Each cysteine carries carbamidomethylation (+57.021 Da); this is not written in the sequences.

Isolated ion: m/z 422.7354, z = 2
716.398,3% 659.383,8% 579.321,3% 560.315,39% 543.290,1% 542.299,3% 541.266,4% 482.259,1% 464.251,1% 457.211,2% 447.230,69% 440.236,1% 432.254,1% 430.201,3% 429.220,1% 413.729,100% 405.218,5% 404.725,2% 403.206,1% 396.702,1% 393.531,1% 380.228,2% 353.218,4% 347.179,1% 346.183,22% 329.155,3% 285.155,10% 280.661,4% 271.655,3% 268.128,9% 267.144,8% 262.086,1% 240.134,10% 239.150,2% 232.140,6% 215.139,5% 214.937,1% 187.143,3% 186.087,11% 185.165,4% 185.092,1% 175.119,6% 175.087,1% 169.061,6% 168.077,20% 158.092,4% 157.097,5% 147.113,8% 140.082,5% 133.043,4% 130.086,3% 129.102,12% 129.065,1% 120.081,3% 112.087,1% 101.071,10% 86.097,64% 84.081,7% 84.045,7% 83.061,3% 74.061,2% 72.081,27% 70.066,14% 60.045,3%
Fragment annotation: 72.081 is Imm-V; 74.061 is Imm-T; 84.045 is Imm-Q-NH3; 86.097 is Imm-L/I; 101.071 is a(1); 112.087 is Imm-R-NH3; 129.102 is internal GV-CO; 157.097 is internal GV; 158.092 is a(2); 168.077 is b(2)-H2O; 169.061 is b(2)-NH3; 175.119 is y(1); 186.087 is b(2); 187.143 is internal LT-CO; 215.139 is internal LT; 232.140 is y(2); 267.144 is b(3)-H2O; 268.128 is b(3)-NH3; 271.655 is y(5)-H2O++; 280.661 is y(5)++; 285.155 is b(3); 329.155 is y(3)-NH3; 346.183 is y(3); 380.228 is b(4)-H2O; 413.729 is parent-H2O++; 429.220 is y(4)-H2O; 430.201 is y(4)-NH3; 447.230 is y(4); 482.259 is b(5)-NH3; 542.299 is y(5)-H2O; 543.290 is y(5)-NH3; 560.315 is y(5); 659.383 is y(6); 716.398 is y(7)
First choice: QGVLTNGR (near certain, 99%)
PTMs: none
Molecular formula: C34H61N13O12
Precursor error: -0.0 ppm
Share of listed intensity explained: 83%
Source protein: 40S ribosomal protein S6 (100118087, A0A7M7G153)
Neutral mass: 843.456 Da
Residues whose order the peaks leave open: none

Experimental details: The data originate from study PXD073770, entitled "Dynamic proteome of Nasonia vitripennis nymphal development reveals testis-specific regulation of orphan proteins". The sample under study is from Nasonia vitripennis. Cleaved with trypsin. Measurements were performed with Q Exactive HF as the instrument.